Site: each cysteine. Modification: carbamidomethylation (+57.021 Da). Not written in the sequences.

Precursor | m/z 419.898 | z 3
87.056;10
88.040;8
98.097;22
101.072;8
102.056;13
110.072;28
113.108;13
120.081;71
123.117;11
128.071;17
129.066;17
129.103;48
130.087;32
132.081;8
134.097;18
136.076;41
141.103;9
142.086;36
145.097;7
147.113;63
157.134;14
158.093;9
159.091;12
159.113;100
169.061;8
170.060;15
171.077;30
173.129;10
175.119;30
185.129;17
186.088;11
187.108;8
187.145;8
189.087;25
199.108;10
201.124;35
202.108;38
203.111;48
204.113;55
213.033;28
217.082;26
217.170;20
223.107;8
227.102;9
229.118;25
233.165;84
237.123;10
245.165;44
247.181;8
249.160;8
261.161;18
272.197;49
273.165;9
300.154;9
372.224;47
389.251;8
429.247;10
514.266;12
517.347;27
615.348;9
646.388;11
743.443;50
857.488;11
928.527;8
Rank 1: TDLANPETLRK
How sure: near certain, 99%
Lower-ranked matches: none
Mods: none; Molecular formula: C53H92N16O19; Cleavages seen: 7 of 10; Organism: Caenorhabditis elegans; Precursor neutral mass: 1256.672 Da; Order not fixed by the main ion series: T1-D2, T8-R10
Peaks accounted for:
y1 +K	147.11
y4 +TLR	517.35
y5 +E	646.39
y6 +P	743.44
y6++	372.22
y7 +N	857.49
y7++	429.25
y8 +A	928.53
b2 +TD	217.08
y1-H2O	129.10
y1-NH3	130.09
a2	189.09
int. DLA	300.15
immonium N	87.06
immonium D	88.04
immonium E	102.06

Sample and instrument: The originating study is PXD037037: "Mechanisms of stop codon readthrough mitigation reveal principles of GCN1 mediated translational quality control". Species listed for the study: Caenorhabditis elegans and Homo sapiens. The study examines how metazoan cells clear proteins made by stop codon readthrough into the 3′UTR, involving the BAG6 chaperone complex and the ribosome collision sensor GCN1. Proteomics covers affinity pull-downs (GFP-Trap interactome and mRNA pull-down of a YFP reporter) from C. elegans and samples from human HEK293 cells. The digestion used trypsin. Acquisition details: instrument Q Exactive HF, fragmentation HCD.